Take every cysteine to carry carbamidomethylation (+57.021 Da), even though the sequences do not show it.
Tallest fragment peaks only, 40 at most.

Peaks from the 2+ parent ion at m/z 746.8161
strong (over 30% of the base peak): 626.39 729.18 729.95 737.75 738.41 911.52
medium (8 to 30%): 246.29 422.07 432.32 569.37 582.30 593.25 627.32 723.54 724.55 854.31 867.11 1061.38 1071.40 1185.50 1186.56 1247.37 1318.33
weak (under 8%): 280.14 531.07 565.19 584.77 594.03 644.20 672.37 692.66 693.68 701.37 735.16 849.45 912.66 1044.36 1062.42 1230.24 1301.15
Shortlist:
* CFNCGIDGHWAR: 99%
Mods: only the fixed ones; Chemical formula: C63H89N21O18S2; Theoretical neutral mass: 1491.6136 Da; Matched intensity: 66%; Backbone bonds with an ion: 9 of 11; Measured neutral mass: 1491.618 Da
Annotated peaks: y5 at 626.39, precursor-H2O²⁺ at 737.75, y8 at 911.52, y10 at 1185.50, y3 at 432.32, b9 at 1061.38, y9 at 1071.40, y10²⁺ at 593.25, b10 at 1247.37, y5 13C at 627.32, b11 at 1318.33, b7 at 867.11, b3 at 422.07, y4 at 569.37, y10 13C at 1186.56, b4 at 582.30, y7 at 854.31, y2 at 246.29, b10-NH3 at 1230.24, b4-NH3 at 565.19, b9-NH3 at 1044.36, b7-H2O at 849.45, b6-NH3 at 735.16, a2 at 280.14, b9 13C at 1062.42, y8 13C at 912.66

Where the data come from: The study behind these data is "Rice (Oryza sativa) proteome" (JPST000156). Source organism: Oryza sativa. Conditions of this sample: material: undifferentiated cultured cells; extract: tryptic digest; fraction: IEF fraction 4. The protein sample was treated with trypsin for digestion. Recorded on LTQ Orbitrap. Low-resolution MS/MS; allow 0.5 m/z on fragment masses.